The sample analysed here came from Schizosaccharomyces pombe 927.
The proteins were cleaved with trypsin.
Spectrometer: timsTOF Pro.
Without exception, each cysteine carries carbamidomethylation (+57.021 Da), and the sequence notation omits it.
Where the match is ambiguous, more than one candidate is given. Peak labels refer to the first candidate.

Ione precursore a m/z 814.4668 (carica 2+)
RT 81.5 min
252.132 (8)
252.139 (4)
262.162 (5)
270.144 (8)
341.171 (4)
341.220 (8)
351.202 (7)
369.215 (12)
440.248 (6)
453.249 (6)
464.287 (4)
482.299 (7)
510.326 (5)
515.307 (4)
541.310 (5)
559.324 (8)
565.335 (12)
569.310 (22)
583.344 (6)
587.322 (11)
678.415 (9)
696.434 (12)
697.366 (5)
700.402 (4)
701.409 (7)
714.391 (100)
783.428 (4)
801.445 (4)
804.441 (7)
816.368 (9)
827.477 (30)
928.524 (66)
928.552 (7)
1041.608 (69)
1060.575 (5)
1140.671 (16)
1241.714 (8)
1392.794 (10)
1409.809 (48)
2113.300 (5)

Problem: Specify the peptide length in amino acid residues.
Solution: The peptide is 15 residues long.

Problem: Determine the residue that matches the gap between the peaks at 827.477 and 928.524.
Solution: The gap is 101.047, which matches threonine (T), residue mass 101.048.

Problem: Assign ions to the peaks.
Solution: y(6) = 714.391, y(7) +I = 827.477, y(8) +T = 928.524, y(9) +I = 1041.608, y(10) +V = 1140.671, y(11) +T = 1241.714, y(13) +PA = 1409.809, b(6) = 587.322, b(7) +I = 700.402, b(8) +T = 801.445, y(6)-NH3 = 697.366, y(13)-NH3 = 1392.794, b(6)-H2O = 569.310, b(8)-H2O = 783.428, a(6) = 559.324, internal PAT = 270.144, internal PATV = 369.215, internal IPNQ = 453.249, internal PATVI = 482.299, internal PATVIT = 583.344

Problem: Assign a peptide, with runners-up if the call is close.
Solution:
  FAPATVITIPNQLSR, probability 99%

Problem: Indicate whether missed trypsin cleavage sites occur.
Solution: The peptide contains none.